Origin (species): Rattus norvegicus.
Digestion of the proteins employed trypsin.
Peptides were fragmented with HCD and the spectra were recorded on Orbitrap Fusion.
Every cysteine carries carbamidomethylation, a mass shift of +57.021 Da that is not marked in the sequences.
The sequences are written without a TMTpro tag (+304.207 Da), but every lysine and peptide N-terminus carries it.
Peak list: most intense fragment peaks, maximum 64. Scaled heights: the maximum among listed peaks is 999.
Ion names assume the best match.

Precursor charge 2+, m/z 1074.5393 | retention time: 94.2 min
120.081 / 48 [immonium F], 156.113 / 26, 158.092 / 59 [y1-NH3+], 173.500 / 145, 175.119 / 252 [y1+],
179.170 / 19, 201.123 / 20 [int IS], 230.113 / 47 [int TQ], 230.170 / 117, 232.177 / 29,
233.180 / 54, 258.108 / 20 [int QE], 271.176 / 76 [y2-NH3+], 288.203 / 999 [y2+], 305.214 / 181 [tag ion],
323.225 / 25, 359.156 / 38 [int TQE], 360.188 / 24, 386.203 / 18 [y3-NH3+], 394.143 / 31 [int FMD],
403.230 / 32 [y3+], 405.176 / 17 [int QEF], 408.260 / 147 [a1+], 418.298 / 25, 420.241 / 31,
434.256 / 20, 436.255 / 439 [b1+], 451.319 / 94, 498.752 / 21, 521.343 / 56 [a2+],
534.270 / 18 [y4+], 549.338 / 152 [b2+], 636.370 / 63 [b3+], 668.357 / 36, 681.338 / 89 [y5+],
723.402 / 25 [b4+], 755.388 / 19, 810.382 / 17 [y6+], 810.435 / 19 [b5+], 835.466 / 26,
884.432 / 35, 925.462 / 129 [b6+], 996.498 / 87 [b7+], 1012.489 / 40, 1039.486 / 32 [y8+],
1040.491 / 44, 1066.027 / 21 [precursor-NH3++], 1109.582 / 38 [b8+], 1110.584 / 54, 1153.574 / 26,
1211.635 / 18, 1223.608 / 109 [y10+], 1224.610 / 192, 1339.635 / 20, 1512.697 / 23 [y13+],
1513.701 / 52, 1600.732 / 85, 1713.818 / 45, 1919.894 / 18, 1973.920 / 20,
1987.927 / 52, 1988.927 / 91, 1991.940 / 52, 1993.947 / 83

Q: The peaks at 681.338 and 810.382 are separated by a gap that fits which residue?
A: gap=129.044; residue=glutamate (E); residue mass=129.043

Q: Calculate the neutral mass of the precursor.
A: 2147.064 Da; that is (m/z − 1.00728) times 2.

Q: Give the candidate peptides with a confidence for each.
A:
- MISSSDAITQEFMDLR	confident

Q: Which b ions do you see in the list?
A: b1, b2, b3, b4, b5, b6, b7 and b8.